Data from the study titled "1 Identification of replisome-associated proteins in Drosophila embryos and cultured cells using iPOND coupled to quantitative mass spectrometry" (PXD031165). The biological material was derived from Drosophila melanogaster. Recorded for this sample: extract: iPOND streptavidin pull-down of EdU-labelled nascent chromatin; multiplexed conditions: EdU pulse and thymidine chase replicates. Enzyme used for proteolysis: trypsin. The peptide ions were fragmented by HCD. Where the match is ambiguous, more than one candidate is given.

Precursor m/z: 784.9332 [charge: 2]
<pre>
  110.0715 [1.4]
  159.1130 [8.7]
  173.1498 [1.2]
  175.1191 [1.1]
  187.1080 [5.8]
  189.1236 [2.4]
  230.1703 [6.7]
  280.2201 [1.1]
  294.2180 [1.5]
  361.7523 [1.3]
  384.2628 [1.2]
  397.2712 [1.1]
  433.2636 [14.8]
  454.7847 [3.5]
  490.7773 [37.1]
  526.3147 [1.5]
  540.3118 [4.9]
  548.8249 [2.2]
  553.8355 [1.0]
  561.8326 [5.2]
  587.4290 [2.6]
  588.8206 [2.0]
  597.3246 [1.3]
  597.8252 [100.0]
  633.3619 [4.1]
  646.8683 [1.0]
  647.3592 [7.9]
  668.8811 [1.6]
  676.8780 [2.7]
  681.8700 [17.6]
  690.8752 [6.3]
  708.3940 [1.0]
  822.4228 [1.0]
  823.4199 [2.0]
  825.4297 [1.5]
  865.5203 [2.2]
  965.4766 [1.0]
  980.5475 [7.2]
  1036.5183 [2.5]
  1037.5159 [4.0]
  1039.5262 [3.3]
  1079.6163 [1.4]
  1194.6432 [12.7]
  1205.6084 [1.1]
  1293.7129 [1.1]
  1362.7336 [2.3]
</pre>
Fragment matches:
159.1130 internal-VS-CO
187.1080 internal-VS
189.1236 y2
230.1703 tag ion
540.3118 b5^2
587.4290 b1
588.8206 b6-H2O^2
597.8252 b6^2
647.3592 b7^2
681.8700 b8-H2O^2
690.8752 b8^2
865.5203 b3
980.5475 b4
1079.6163 b5
1194.6432 b6
1293.7129 b7
1362.7336 b8-H2O
Peptide matches:
  [TMT6plex]-K[TMT6plex]YDDVDVSVA 0.99
Chemical formula: C64[13C]8H115N13[15N]2O23
Precursor error: +1.2 ppm
Intensity explained: 65%
Cleavages seen: 7 of 9
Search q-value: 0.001
Precursor neutral mass: 1567.852 Da
Peptide ends: one end was not made by the enzyme